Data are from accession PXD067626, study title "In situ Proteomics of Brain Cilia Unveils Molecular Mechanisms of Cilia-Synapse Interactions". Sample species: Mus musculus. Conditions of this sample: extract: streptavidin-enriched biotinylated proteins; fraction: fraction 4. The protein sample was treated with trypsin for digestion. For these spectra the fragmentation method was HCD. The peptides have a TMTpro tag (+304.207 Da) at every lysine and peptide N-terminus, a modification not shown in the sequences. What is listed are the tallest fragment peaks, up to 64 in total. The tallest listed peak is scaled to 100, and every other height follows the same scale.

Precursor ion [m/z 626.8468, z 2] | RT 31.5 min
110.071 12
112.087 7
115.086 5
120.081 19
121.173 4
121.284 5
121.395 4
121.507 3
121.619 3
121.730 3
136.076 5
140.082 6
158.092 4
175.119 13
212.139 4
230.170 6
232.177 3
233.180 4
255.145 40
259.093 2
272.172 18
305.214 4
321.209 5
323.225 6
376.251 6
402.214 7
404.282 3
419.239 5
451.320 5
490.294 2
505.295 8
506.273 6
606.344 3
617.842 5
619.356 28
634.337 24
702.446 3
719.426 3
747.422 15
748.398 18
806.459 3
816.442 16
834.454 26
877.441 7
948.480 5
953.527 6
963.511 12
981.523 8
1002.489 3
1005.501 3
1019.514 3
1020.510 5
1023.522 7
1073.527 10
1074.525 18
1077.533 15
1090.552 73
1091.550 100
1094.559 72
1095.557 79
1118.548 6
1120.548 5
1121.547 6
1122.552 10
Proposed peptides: {"AEELSFPR": "99%"}
PTMs: only the fixed ones | Bonds covered: 7 of 7 | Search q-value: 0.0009 | Precursor neutral mass: 1251.679 Da
Peak identities: imm R-NH3 112.087, imm F 120.081, y1-NH3 158.092, y1 175.119, y2-NH3 255.145, y2 272.172, tag ion 305.214, b1 376.251, y3-NH3 402.214, y3 419.239, b2 505.295, y4 506.273, a3 606.344, prec-H2O++ 617.842, y5 619.356, b3 634.337, a4 719.426, b4 747.422, y6 748.398, a5 806.459, b5-H2O 816.442, b5 834.454, y7 877.441, a6 953.527, b6-H2O 963.511, b6 981.523